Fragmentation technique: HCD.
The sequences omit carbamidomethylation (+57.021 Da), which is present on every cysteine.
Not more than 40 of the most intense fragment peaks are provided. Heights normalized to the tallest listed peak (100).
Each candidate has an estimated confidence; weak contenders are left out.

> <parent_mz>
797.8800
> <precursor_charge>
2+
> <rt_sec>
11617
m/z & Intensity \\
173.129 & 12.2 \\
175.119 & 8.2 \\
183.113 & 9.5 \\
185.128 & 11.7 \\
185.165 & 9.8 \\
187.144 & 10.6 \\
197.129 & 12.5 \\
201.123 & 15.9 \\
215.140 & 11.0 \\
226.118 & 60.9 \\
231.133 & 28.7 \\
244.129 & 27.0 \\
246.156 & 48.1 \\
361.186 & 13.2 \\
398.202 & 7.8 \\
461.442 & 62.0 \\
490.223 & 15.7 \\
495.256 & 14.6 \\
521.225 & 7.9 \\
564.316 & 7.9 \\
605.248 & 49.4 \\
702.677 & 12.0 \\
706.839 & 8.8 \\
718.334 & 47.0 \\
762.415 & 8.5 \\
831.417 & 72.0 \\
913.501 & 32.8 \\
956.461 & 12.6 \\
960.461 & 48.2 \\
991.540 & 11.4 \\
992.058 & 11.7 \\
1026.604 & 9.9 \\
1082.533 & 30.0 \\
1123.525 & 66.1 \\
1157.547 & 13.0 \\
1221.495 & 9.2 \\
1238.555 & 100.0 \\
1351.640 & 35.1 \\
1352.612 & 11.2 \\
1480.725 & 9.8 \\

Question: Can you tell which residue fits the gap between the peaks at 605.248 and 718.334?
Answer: A gap of 113.086 fits leucine or isoleucine (L/I), residue mass 113.084.

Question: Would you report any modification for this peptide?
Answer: Yes. The peptide carries the following: deamidation on Q11.

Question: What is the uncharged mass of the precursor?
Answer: 1593.745 Da, where the mass equals 2 times (m/z − 1.00728).

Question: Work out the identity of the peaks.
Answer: 175.119 = y1, 246.156 = y2, 361.186 = y3, 490.223 = y4, 605.248 = y5, 718.334 = y6, 831.417 = y7, 960.461 = y8, 1123.525 = y9, 1238.555 = y10, 1351.640 = y11, 244.129 = b3, 226.118 = b3-H2O, 521.225 = internal IDYE

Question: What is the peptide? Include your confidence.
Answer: {"GSVIDYELIDQ(+0.98)DAR": "99%"}

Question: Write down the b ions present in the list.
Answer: b3.

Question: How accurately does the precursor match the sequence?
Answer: m/z calculated: 797.8834. Resulting error: -4.3 ppm.

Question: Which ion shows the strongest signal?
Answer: Ion: y10. m/z: 1238.555. Corresponds to the last 10 residues (DYELIDQDAR), charge 1+.

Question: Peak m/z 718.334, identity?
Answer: m/z 718.334, ion y6, the last 6 residues (IDQDAR), charge 1+.